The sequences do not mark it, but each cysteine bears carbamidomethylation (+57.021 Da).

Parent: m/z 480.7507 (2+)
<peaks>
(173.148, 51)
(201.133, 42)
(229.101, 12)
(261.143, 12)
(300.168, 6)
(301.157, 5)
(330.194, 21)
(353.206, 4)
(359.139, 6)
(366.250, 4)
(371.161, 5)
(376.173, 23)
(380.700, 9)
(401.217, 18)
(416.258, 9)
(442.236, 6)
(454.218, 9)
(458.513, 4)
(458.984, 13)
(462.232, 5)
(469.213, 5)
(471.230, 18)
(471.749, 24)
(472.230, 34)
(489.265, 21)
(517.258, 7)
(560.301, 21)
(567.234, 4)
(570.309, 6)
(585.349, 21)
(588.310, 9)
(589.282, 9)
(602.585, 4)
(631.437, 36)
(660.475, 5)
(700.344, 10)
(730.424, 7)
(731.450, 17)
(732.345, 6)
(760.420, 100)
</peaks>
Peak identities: 376.17: y3; 380.70: y7²⁺; 401.22: b4; 454.22: b5-H2O; 471.75: parent-H2O²⁺; 472.23: b5; 489.27: y4; 560.30: y5; 700.34: b7
Best candidate: SLEAALDNK
Reliability: 0.99
Other candidates: none
Theoretical neutral mass: 959.4924 Da | Error: -5.7 ppm | Bonds covered: 5 of 8 | Observed mass: 959.487 Da | Stretches of unproven order: S1-L2, E3-A4, N8-K9

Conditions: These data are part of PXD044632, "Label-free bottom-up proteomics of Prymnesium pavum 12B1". Species sampled: Prymnesium parvum. The sample: strain: 12B1; material: lyophilized cell pellet; extract: tryptic peptides (urea/SDS lysate). The peptides come from proteins digested with trypsin. The fragmentation method was CID, and the measurements were made on Orbitrap Fusion.